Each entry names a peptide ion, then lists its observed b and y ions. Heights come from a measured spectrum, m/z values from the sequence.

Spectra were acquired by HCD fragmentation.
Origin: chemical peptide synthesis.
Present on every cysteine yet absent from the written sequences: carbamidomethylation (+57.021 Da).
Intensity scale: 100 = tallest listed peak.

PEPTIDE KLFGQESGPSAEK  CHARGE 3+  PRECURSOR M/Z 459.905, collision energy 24
147.113 10 y1
242.186 16 b2
266.142 66 y5^2
276.155 7 y2
287.671 5 b5^2
294.653 22 y6^2
338.169 12 y7^2
347.193 11 y3
352.192 7 b6^2
389.255 27 b3
395.708 8 b7^2
402.690 1 y8^2
424.219 3 b8^2
434.225 28 y4
446.276 15 b4
466.720 1 y9^2
531.277 89 y5
568.765 4 y11^2
574.335 50 b5
588.299 100 y6
616.301 2 b12^2
675.331 88 y7
703.377 37 b6
790.409 7 b7
804.373 24 y8
847.431 10 b8

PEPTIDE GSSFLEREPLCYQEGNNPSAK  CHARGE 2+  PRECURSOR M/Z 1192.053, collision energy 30
218.150 7 y2
305.182 7 y3
402.235 100 y4
516.278 17 y5
687.342 28 y7
777.389 14 b7
816.385 14 y8
881.912 24 y15^2
906.432 31 b8
934.418 3 b16^2
944.443 7 y9
1107.506 7 y10
1116.568 21 b10
1267.537 7 y11
1276.599 21 b11
1439.662 7 b12
1477.674 10 y13
1567.721 7 b13
1696.764 17 b14
1981.871 7 b17

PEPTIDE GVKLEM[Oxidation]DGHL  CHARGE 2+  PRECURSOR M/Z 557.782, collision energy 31
157.097 9 b2
269.161 15 y2
285.192 9 b3
326.182 21 y3
398.276 30 b4
441.209 11 y4
479.737 100 y8^2
492.234 40 b9^2
527.319 8 b5
529.271 6 y9^2
588.245 13 y5
717.287 39 y6
789.381 11 b7
830.371 62 y7
846.403 8 b8
958.466 26 y8

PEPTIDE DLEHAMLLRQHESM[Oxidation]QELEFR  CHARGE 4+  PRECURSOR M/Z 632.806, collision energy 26
229.118 38 b2
322.187 62 y2
451.230 38 y3
491.914 12 b12^3
520.924 25 b13^3
564.314 88 y4
569.936 38 b14^3
612.622 25 b15^3
655.637 100 b16^3
672.846 12 b11^2
678.668 25 y16^3
693.357 62 y5
724.354 62 y17^3
736.346 38 b18^3
737.367 38 b12^2
767.369 62 y18^3
780.883 12 b13^2
821.415 50 y6
854.401 25 b14^2
982.951 12 b16^2

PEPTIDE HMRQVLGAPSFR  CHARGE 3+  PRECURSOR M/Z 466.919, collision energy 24
175.119 7 y1
253.640 39 y4^2
269.107 5 b2
277.137 7 b4^2
289.158 3 y5^2
326.671 48 b5^2
374.211 3 y7^2
383.213 68 b6^2
409.219 7 y3
411.724 32 b7^2
447.242 60 b8^2
506.272 75 y4
539.285 6 b10^2
553.266 4 b4
565.825 21 y10^2
577.309 9 y5
612.819 3 b11^2
631.345 79 y11^2
634.331 100 y6
652.335 17 b5
747.415 20 y7
765.419 6 b6
822.440 5 b7
893.477 14 b8
974.542 1 y9

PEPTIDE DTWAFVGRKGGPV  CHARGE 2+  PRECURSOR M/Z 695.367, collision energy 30
118.086 5 y1
215.139 33 y2
217.082 14 b2
272.160 9 y3
385.238 6 y8^2
403.161 39 b3
457.277 9 y5
458.772 34 y9^2
474.198 54 b4
494.290 41 y10^2
587.330 54 y11^2
621.267 19 b5
636.828 6 b12^2
637.854 30 y12^2
670.399 79 y7
769.468 66 y8
916.536 100 y9
933.458 5 b8
987.573 72 y10
1061.553 6 b9
1173.653 13 y11
1175.596 8 b11

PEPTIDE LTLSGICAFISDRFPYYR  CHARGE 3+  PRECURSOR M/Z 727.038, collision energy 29
175.119 4 y1
215.139 26 b2
415.255 3 b4
451.238 5 y6^2
472.277 1 b5
552.267 3 y8^2
598.298 3 y4
608.809 3 y9^2
682.343 5 y10^2
717.862 9 y11^2
745.367 2 y5
797.877 37 y12^2
854.419 12 y13^2
882.930 56 y14^2
901.468 5 y6
926.446 100 y15^2
982.988 69 y16^2
1033.512 20 y17^2

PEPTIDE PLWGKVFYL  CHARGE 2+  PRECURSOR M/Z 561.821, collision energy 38
132.102 29 y1
211.144 100 b2
295.165 46 y2
341.208 2 b6^2
397.223 16 b3
442.234 5 y3
454.245 34 b4
582.340 23 b5
669.397 9 y5
681.408 14 b6
726.419 24 y6
828.477 11 b7
912.498 16 y7
991.540 4 b8

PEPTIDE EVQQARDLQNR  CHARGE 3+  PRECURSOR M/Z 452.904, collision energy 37
175.119 51 y1
289.162 16 y2
401.220 17 y6^2
417.220 31 y3
436.738 61 y7^2
500.768 63 y8^2
530.305 46 y4
564.797 100 y9^2
614.331 12 y10^2
645.331 37 y5
712.374 8 b6

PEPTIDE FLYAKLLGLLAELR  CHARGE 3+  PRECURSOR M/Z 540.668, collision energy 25
175.119 4 y1
261.160 25 b2
288.203 7 y2
301.187 8 y5^2
417.246 9 y3
424.223 3 b3
488.283 54 y4
510.318 5 b9^2
563.371 6 y10^2
598.890 10 y11^2
601.367 22 y5
602.379 5 b11^2
680.422 100 y12^2
714.451 3 y6
736.439 2 b6
736.964 12 y13^2
771.472 13 y7
849.523 2 b7
884.556 5 y8
906.545 13 b8
997.640 5 y9
1019.629 22 b9
1132.713 1 b10

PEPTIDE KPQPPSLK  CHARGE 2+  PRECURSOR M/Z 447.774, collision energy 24
147.113 46 y1
226.155 22 b2
260.197 9 y2
318.179 2 b6^2
347.229 4 y3
354.214 23 b3
374.721 1 b7^2
383.727 95 y7^2
444.282 7 y4
451.266 2 b4
541.334 93 y5
635.351 19 b6
669.393 17 y6
748.435 66 b7
766.446 100 y7

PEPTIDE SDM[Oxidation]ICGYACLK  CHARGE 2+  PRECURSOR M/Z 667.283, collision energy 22
147.113 11 y1
203.066 3 b2
260.197 9 y2
350.102 59 b3
420.228 15 y3
436.194 2 y7^2
463.186 23 b4
491.265 23 y4
566.253 43 y9^2
623.216 15 b5
623.767 5 y10^2
654.328 9 y5
680.238 3 b6
711.349 54 y6
843.301 8 b7
871.380 100 y7
914.338 5 b8
984.464 35 y8
1074.369 3 b9
1131.500 3 y9
1187.453 4 b10

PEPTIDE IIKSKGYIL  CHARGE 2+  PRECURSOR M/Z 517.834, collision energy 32
132.102 15 y1
227.175 20 b2
245.186 9 y2
395.745 6 b7^2
404.750 15 y7^2
442.302 2 b4
452.287 6 b8^2
461.292 13 y8^2
570.397 2 b5
593.366 9 y5
627.419 2 b6
680.398 31 y6
790.482 36 b7
808.493 100 y7
903.566 7 b8
921.577 17 y8

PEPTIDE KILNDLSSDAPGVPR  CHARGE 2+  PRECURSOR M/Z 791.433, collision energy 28
175.119 6 y1
242.186 16 b2
272.172 45 y2
355.270 17 b3
371.240 2 y3
428.262 6 y4
469.313 6 b4
525.314 54 y5
584.340 25 b5
596.352 100 y6
670.844 2 y13^2
697.424 15 b6
711.378 14 y7
727.386 4 y14^2
784.456 8 b7
798.410 34 y8
871.488 4 b8
885.442 83 y9
986.515 34 b9
998.527 50 y10
1057.552 15 b10
1113.553 37 y11
1211.627 2 b12
1227.596 59 y12
1310.695 16 b13
1340.680 88 y13
1453.765 21 y14